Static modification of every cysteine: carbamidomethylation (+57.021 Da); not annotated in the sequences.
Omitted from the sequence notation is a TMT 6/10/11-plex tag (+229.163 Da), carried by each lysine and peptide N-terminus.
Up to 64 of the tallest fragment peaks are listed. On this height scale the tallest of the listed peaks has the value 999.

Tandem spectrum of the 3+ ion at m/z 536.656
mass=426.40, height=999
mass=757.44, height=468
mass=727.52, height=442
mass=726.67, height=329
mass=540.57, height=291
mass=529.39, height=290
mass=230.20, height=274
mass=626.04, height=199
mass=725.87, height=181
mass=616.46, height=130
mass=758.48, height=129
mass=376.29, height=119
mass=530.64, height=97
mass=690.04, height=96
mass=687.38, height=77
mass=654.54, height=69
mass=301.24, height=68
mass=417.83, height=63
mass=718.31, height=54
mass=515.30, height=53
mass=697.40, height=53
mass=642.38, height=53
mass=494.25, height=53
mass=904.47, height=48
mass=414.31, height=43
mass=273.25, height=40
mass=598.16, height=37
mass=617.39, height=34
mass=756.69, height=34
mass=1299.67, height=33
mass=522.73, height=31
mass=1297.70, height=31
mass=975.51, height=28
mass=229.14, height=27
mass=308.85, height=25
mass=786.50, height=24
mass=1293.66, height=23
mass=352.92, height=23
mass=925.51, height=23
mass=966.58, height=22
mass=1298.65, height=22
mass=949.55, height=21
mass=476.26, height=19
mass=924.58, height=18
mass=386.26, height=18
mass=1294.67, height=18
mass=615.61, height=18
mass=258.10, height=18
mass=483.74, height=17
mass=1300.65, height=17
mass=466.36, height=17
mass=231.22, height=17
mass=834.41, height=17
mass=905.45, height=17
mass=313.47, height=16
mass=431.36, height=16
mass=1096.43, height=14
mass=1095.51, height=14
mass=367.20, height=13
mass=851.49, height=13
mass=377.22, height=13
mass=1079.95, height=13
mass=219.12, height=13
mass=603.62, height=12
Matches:
1. ALDIDFATRK | 0.99
PTMs: only the fixed ones | Molecular formula: C67[13C]8H124N16[15N]2O20 | Calculated mass: 1606.9448 Da | Intensity explained: 55% | Species: Mus musculus | Measured neutral mass: 1606.946 Da
Assignments: 273.25 a1, 301.24 b1, 352.92 y4++, 376.29 y1, 377.22 y1 isotope, 414.31 b2, 426.40 y5++, 515.30 y2-NH3, 529.39 b3, 540.57 y7++, 616.46 y3-NH3, 617.39 y3-NH3 isotope, 642.38 b4, 654.54 y9++, 687.38 y4-NH3, 757.44 b5, 758.48 b5 isotope, 904.47 b6, 905.45 b6 isotope, 949.55 y6-NH3, 966.58 y6, 975.51 b7

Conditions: Material from Mus musculus was analysed. Proteolytic enzyme: trypsin. Measurements were performed with Orbitrap Eclipse as the instrument. Fragment tolerance: 0.5 m/z.